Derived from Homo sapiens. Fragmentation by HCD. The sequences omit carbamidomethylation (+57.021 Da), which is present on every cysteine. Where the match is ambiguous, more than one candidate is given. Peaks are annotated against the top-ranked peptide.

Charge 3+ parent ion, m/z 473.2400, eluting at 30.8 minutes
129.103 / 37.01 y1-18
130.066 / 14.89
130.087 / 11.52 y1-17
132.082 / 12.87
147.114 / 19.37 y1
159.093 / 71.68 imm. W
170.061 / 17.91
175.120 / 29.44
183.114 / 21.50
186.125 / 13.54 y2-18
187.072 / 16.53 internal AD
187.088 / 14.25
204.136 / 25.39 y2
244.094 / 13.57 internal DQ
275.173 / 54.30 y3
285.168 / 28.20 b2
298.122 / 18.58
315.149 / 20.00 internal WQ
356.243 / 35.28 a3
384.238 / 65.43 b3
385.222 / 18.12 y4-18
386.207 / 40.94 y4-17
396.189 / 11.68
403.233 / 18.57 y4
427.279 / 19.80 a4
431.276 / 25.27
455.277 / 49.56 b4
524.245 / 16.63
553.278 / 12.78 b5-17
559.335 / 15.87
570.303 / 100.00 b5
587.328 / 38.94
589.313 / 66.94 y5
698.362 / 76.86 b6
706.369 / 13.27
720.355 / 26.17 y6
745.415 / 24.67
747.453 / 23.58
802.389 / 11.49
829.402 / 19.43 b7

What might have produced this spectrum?
- RQVADQMWQAGK (very strong, 99%)

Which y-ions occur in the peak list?
y1, y2, y3, y4, y5 and y6.

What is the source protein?
Protein YIPF3 (YIPF3, Q9GZM5), residues 91 to 102.

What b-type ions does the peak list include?
b2, b3, b4, b5, b6 and b7.

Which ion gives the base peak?
The ion b5 gives the peak at m/z 570.303; it corresponds to the first 5 residues (RQVAD), charge 1+.